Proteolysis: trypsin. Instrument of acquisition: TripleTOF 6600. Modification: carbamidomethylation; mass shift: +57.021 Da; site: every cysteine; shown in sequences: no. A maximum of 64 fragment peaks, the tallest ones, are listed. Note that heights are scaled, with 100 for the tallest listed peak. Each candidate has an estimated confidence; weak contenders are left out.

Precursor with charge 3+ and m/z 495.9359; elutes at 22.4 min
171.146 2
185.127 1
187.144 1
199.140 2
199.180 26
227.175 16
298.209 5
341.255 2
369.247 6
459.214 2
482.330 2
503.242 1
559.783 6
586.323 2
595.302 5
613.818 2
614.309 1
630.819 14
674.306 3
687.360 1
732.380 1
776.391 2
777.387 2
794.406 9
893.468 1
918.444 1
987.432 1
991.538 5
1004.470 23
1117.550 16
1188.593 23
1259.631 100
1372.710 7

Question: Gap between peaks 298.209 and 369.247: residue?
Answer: gap=71.038; residue=alanine (A); residue mass=71.037

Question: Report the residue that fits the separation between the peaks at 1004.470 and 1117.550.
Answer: gap=113.080; residue=leucine or isoleucine (L/I); residue mass=113.084

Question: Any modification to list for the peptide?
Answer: No.

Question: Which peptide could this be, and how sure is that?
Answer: LLAAISSRPGQCGR
P(correct): 0.99
Next best: none in contention

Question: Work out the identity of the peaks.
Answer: 1259.631 [y12+], 199.180 [a2+], 1188.593 [y11+], 1004.470 [y9+], 227.175 [b2+], 1117.550 [y10+], 1372.710 [y13+], 369.247 [b4+], 298.209 [b3+], 674.306 [y6+], 459.214 [y8++], 341.255 [a4+], 482.330 [b5+], 987.432 [y9-NH3+], 185.127 [internal LA]

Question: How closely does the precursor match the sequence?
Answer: Calculated m/z 495.9367 implies an error of -1.6 ppm.

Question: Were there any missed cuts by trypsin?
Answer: Count: 0.